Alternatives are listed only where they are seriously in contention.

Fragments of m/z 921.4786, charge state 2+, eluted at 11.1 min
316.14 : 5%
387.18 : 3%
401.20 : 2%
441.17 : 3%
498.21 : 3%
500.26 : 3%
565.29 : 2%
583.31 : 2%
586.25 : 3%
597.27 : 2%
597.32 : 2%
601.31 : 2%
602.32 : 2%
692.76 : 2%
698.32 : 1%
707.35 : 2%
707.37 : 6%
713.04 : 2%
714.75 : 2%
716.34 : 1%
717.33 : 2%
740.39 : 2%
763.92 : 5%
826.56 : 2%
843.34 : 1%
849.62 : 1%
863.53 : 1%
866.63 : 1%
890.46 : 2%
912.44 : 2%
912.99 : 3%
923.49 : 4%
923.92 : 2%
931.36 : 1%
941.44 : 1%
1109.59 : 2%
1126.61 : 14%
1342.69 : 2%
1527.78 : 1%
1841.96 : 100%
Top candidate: SLDLATDPDLAAEKINR
ID confidence: 90%
Could also be: nothing close
Mods: none
Elemental formula: C78H132N22O29
Calculated monoisotopic mass: 1840.9531 Da
Precursor mass error: -5.6 ppm
Explained intensity: 24%
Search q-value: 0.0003
Labelled peaks: b3 at 316.14, internal DLAT at 401.20, b5 at 500.26, b6-H2O at 583.31, b6 at 601.31, b7-H2O at 698.32, y13 2+ at 707.37, b7 at 716.34, y14 2+ at 763.92, precursor-NH3 2+ at 912.99, y10-NH3 at 1109.59, y10 at 1126.61, y12 at 1342.69

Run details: enzyme=trypsin.